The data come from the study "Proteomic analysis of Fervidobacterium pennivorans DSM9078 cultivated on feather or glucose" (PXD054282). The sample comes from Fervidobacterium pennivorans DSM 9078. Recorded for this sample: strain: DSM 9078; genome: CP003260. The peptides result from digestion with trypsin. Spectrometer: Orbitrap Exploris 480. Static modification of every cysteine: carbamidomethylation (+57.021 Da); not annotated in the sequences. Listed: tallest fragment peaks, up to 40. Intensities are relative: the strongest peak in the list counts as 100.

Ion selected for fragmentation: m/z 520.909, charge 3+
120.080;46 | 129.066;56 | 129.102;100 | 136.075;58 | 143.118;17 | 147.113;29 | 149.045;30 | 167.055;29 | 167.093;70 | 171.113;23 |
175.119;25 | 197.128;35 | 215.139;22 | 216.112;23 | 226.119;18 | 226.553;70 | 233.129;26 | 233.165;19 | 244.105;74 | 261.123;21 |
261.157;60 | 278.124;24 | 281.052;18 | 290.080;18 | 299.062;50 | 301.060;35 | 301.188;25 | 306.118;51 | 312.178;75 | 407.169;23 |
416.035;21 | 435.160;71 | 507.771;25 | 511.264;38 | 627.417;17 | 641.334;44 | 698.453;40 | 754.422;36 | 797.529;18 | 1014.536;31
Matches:
- GAECEPYLTIDHR	secure
Modified residues: only the fixed ones
Chemical formula: C66H101N19O23S
Monoisotopic mass: 1559.7038 Da
Matched intensity: 23%
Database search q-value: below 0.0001
Protein: Ion-translocating oxidoreductase complex subunit C (rnfC, H9U9Z4)
Precursor neutral mass: 1559.705 Da
Assignments: y2 at 312.178 | immonium Y at 136.075 | b2 at 129.066 | y5 at 641.334 | y6 at 754.422 | y8 at 1014.536 | y1 at 175.119 | y8++ at 507.771